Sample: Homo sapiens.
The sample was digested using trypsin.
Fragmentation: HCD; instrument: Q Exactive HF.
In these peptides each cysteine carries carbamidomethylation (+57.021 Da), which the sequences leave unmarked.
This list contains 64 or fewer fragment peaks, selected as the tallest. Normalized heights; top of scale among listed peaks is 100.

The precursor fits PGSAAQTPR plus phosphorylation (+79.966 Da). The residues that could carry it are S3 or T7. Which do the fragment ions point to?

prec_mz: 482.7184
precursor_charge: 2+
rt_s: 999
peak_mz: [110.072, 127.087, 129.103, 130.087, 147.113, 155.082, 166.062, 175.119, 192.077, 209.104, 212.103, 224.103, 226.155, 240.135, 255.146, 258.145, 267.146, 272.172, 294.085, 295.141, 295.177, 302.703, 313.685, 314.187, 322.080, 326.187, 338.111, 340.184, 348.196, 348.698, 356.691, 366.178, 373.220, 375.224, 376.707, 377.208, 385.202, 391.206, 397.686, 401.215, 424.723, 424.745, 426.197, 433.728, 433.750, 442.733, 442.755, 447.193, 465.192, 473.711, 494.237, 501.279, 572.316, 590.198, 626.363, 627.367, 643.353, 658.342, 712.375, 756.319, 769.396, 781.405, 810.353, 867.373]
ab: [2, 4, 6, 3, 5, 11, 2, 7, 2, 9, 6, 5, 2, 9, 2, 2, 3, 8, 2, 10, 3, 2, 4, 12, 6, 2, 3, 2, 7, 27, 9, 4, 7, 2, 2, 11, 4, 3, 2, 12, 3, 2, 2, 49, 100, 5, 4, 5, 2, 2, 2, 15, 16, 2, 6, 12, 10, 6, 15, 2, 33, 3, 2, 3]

The site that agrees with y4 at 501.279, y5 at 572.316 and y6 at 643.353 is S3 and not T7. Position of the modification: S3. Written out: PGS(ph)AAQTPR.

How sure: 99%
Fragment assignments:
a2	127.087
b2	155.082
y1	175.119
b3-H3PO4	224.103
y2-NH3	255.146
y2	272.172
a3	294.085
b4-H3PO4	295.141
b3	322.080
y7-H3PO4(2+)	356.691
b5-H3PO4	366.178
y3	373.220
y8-H3PO4(2+)	385.202
prec-H3PO4(2+)	433.728
prec-H2O(2+)	473.711
b6-H3PO4	494.237
y4	501.279
y5	572.316
y6	643.353
y7-H3PO4	712.375
y8-H3PO4	769.396
y7	810.353
y8	867.373